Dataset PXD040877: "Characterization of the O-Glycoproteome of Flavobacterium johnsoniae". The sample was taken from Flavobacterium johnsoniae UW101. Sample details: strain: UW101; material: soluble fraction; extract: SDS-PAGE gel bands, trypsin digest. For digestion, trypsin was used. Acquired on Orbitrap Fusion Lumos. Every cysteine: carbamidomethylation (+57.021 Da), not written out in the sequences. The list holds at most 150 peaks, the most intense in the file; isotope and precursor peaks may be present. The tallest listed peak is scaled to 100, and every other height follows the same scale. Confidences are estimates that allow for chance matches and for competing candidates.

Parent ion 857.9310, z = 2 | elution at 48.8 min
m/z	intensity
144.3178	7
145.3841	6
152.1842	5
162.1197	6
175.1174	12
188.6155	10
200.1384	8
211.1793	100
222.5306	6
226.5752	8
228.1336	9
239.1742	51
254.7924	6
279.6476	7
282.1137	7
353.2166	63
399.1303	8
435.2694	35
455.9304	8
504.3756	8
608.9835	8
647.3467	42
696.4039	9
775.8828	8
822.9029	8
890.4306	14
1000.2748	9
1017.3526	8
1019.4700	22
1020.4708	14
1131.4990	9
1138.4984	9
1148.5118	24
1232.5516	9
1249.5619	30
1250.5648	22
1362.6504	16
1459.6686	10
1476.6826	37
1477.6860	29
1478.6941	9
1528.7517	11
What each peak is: 175.1174 = y1+, 435.2694 = y3+, 647.3467 = y5+, 890.4306 = y7+, 1019.4700 = y8+, 1148.5118 = y9+, 1249.5619 = y10+, 1362.6504 = y11+, 1476.6826 = y12+, 239.1742 = b2+, 353.2166 = b3+, 1131.4990 = y9-NH3+, 1459.6686 = y12-NH3+, 211.1793 = a2+, 200.1384 = int IN-CO, 228.1336 = int IN, 1020.4708 = y8+ 13C, 1250.5648 = y10+ 13C, 1477.6860 = y12+ 13C, 1478.6941 = y12+ 13C2
Proposed peptide: (+26)-VINLTEENEPDIFR [medium, 65%]; alternatively something else [very low, 35%]
Measured neutral mass: 1713.847 Da